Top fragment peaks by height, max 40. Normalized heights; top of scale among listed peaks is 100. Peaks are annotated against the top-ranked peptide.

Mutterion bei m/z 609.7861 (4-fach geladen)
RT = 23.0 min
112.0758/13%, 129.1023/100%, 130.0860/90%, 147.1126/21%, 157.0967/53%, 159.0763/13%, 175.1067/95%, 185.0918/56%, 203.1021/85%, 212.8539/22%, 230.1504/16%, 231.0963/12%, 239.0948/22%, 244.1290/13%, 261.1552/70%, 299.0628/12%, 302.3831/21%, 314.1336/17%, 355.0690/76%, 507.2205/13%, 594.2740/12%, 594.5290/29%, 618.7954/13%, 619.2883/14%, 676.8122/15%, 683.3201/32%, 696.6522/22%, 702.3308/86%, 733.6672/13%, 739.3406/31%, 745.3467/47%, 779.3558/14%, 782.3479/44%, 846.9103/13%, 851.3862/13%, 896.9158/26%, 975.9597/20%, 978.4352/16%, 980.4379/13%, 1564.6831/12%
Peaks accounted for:
129.1023,y1-H2O
130.0860,y1-NH3
147.1126,y1
159.0763,internal SA
175.1067,a2
185.0918,b2-H2O
203.1021,b2
230.1504,internal TK
231.0963,internal TE
244.1290,y2-NH3
261.1552,y2
314.1336,b3-H2O
507.2205,y4
618.7954,y10++
619.2883,y10++ iso1
683.3201,y18+++
702.3308,y19+++
782.3479,y13++
851.3862,y7
896.9158,y15++
975.9597,y17++
Best candidate: TTEGPSATKPDDKEQSKEMN[+0.9840]NK, probable
Chemical formula: C98H162N28O42S
Explained intensity: 65%
Bonds covered: 11 of 21
Observed mass: 2435.115 Da

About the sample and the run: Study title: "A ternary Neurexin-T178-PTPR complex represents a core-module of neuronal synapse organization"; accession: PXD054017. Species in the dataset: Mus musculus and Rattus norvegicus. The enzyme used for digestion was trypsin. These are HCD spectra.